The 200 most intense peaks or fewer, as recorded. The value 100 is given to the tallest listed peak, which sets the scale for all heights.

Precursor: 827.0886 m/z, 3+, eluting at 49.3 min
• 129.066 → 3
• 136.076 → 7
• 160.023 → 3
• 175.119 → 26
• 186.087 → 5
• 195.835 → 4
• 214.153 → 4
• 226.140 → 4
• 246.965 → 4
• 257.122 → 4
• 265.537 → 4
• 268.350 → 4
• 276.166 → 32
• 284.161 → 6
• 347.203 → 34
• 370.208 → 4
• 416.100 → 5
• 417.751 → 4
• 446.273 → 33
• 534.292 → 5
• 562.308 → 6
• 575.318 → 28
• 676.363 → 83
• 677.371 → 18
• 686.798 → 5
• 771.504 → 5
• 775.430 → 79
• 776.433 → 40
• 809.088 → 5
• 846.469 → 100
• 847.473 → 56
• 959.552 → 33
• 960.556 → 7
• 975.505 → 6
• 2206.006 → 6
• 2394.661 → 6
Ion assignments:
129.07	int. AG
136.08	Y immonium
175.12	y1
186.09	int. GQ
257.12	int. AGQ
276.17	y2
284.16	b3-H2O
347.20	y3
370.21	int. AGQL
446.27	y4
575.32	y5
676.36	y6
677.37	y6 iso1
775.43	y7
776.43	y7 iso1
846.47	y8
847.47	y8 iso1
959.55	y9
960.56	y9 iso1
975.51	b8
Top hit: STIM[Oxidation]LYHISDSAGQLAVTEVATR
Match probability: 0.90
Calculated monoisotopic mass: 2478.2424 Da
Share of listed intensity explained: 89%
Organism: Homo sapiens
Residues whose order the peaks leave open: S1-I8, S9-Q14

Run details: The specimen is from Homo sapiens. Proteins were cut into peptides with trypsin. Fragmentation by HCD.